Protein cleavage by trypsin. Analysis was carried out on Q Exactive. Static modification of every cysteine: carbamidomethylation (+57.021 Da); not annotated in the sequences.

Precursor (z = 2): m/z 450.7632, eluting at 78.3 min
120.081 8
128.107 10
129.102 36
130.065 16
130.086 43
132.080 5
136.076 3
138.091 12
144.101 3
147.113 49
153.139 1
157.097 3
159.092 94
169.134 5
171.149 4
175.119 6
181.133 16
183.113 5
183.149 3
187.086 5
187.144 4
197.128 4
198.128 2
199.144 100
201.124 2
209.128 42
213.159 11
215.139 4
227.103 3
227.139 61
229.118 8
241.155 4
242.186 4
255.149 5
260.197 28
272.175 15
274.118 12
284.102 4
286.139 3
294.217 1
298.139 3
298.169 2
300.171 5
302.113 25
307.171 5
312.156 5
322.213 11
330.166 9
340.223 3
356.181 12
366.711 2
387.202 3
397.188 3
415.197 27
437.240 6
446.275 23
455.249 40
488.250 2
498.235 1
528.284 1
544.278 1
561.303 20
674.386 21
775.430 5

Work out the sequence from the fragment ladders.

Precursor record: m/z 450.7632 | charge 2+ | neutral mass 899.512 Da.

y ladder from the C-terminus, baseline water + proton = 19.018:
y1 147.113: +128.095 = K
y2 260.197: +113.084 = L/I
y3 446.275: +186.078 = W
y4 561.303: +115.028 = D
y5 674.386: +113.083 = L/I
y6 775.430: +101.044 = T
Taking the last y ion from MH+ leaves 125.09 = V with the terminal +26.02

b ladder, starting at 1.007 for a proton, read from the N-terminus:
b(n) 227.139: +226.132 = an unread stretch
b(n) 340.223: +113.084 = L/I
b(n) 455.249: +115.026 = D
Between the last b ion and the whole peptide (MH+ - H2O): 427.26 = an unread stretch

Match: [Delta:H(2)C(2)]-VTIDWLK, calculated mass 899.512 Da. The masses do not tell L from I, so that choice is not read from the ladders.

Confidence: 0.90
Ion assignments:
y1 147.11
y2 260.20
y3 446.28
y4 561.30
y5 674.39
y6 775.43
b2 227.14
b3 340.22
b4 455.25
y1-H2O 129.10
y1-NH3 130.09
y2-H2O 242.19
y4-NH3 544.28
b2-H2O 209.13
b3-H2O 322.21
b4-H2O 437.24
a2 199.14
internal-TI-CO 187.14
internal-TI-H2O 197.13
internal-ID-CO 201.12
internal-TI 215.14
internal-ID 229.12
internal-WL-CO 272.18
internal-DW-CO 274.12
internal-WL 300.17
internal-DW 302.11
internal-TID-H2O 312.16
internal-TID 330.17
internal-IDW 415.20
internal-IDWL 528.28
imm. W 159.09